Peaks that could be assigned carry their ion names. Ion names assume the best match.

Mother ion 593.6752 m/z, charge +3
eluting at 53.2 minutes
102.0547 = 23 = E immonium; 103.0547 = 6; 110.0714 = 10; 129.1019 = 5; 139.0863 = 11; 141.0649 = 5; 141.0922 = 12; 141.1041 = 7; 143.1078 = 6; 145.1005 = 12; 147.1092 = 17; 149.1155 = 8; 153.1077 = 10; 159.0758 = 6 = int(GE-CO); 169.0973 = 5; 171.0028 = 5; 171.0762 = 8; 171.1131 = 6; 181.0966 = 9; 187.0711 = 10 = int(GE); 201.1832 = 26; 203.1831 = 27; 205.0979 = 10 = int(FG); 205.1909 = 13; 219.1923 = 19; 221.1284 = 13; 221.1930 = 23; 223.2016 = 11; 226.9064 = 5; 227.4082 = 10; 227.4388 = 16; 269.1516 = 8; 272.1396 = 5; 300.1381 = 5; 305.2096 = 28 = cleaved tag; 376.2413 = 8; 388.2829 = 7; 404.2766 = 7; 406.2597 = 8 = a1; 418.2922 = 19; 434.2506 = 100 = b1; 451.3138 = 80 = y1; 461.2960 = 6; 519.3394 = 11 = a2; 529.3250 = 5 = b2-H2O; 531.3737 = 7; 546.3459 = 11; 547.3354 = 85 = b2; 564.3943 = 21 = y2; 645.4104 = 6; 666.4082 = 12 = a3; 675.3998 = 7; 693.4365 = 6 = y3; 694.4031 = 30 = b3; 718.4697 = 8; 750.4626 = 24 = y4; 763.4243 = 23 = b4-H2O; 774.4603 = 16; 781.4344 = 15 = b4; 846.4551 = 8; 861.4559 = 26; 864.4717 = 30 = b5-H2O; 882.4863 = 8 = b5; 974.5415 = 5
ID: [iTRAQ8plex]-ELFSTFGELK[iTRAQ8plex] (secure, 99%)
Modified residues: an iTRAQ 8-plex tag on the N-terminus and an iTRAQ 8-plex tag on K10
Matched intensity: 54%
Cleavages seen: 9 of 9
Order taken from the database: none

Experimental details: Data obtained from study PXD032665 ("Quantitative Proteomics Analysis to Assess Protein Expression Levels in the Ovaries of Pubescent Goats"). Sample species: Capra hircus. Digestion protease: trypsin. Instrument used: Q Exactive HF.